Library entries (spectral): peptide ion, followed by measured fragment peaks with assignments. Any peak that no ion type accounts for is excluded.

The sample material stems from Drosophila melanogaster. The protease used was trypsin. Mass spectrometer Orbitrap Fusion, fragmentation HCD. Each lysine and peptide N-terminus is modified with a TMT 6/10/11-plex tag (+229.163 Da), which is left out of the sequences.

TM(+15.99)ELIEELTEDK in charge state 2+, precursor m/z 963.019
230.170 999 intact tag | 303.223 126 a1 | 331.217 190 b1 | 376.275 779 y1 |
414.254 36 b2-CH4SO | 478.251 30 b2 | 491.302 161 y2 | 543.297 316 b3-CH4SO |
607.296 73 b3 | 620.344 89 y3 | 656.381 326 b4-CH4SO | 703.381 24 y4-H2O |
720.378 81 b4 | 721.391 203 y4 | 769.465 207 b5-CH4SO | 833.464 61 b5 |
834.476 170 y5 | 898.508 208 b6-CH4SO | 931.013 887 precursor-CH4SO^2+ | 1027.550 198 b7-CH4SO |
1091.550 34 b7 | 1092.559 208 y7 | 1140.633 110 b8-CH4SO | 1204.626 31 b8 |
1205.646 113 y8 | 1318.729 60 y9 | 1370.720 29 b10-CH4SO | 1485.751 73 b11-CH4SO |
1486.756 83 b11-CH4SO isotope | 1530.812 57 y11-CH4SO
Match confidence: 0.90

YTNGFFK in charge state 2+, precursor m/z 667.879
120.081 38 F immonium | 136.075 33 Y immonium | 230.170 999 intact tag | 365.238 109 a1 |
376.275 290 y1 | 393.233 167 b1 | 466.286 25 a2 | 494.281 59 b2 |
523.343 137 y2 | 608.323 67 b3 | 659.365 38 precursor-NH3^2+ | 665.345 71 b4 |
670.411 45 y3 | 727.433 88 y4 | 784.419 78 a5 | 812.413 102 b5 |
841.476 54 y5 | 942.523 117 y6 | 959.481 42 b6
Match confidence: 0.99

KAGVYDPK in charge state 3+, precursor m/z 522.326
136.076 24 Y immonium | 230.171 266 intact tag | 237.168 49 y2^2+ | 294.218 56 b1^2+ |
329.737 41 b2^2+ | 358.248 170 b3^2+ | 376.276 100 y1 | 407.782 118 b4^2+ |
473.329 999 y2 | 489.314 62 b5^2+ | 516.326 12 precursor-H2O^3+ | 546.828 605 b6^2+ |
587.430 33 b1 | 588.357 34 y3 | 658.468 12 b2 | 715.489 23 b3 |
751.422 29 y4 | 786.563 21 a4 | 814.558 24 b4 | 907.512 12 y6 |
977.622 11 b5 | 978.550 15 y7 | 1092.650 76 b6
Match confidence: 0.99